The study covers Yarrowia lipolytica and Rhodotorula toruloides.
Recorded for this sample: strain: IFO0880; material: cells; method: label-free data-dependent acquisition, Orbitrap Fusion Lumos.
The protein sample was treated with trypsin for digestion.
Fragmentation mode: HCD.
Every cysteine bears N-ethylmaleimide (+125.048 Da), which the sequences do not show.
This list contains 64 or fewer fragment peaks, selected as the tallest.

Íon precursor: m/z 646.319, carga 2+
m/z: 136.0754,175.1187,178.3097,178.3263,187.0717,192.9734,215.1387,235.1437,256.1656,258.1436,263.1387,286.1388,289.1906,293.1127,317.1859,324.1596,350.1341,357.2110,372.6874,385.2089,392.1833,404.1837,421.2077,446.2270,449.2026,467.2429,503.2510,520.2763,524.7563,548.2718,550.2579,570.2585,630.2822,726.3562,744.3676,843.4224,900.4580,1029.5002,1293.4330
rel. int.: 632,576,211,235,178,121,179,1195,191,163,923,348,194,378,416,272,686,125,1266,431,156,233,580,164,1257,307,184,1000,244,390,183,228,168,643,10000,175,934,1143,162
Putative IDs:
1. VYEGVPPPYDR, probability 99%
Mods: none; Formula: C60H86N14O18; Monoisotopic mass: 1290.6245 Da; Share of listed intensity explained: 86%; Order taken from the database: V1-Y2, P8-D10
Fragment assignments: 136.0754 is immonium Y | 175.1187 is y1 | 187.0717 is int EG | 235.1437 is a2 | 263.1387 is b2 | 286.1388 is int EGV | 293.1127 is int YE | 324.1596 is y5++ | 350.1341 is int YEG | 372.6874 is y6++ | 392.1833 is b3 | 421.2077 is a4 | 449.2026 is b4 | 520.2763 is a5 | 548.2718 is b5 | 550.2579 is y4 | 570.2585 is int PPPYD | 630.2822 is y5-NH3 | 726.3562 is y6-H2O | 744.3676 is y6 | 900.4580 is y8 | 1029.5002 is y9